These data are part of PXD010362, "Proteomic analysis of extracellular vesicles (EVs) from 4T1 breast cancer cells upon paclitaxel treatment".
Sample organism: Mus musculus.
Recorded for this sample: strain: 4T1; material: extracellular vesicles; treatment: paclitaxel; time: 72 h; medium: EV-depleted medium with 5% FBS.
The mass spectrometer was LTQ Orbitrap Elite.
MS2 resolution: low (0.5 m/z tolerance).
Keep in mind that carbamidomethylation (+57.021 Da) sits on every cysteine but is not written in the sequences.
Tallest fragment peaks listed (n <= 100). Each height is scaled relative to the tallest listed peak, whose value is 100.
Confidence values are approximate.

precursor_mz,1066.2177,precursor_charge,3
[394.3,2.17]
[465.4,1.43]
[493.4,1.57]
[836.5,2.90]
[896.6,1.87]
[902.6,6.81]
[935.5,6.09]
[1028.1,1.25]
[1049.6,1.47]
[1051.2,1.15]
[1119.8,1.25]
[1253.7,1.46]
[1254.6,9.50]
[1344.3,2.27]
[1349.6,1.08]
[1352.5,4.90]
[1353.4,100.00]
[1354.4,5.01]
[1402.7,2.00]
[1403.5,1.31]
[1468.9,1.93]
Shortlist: no peptide assigned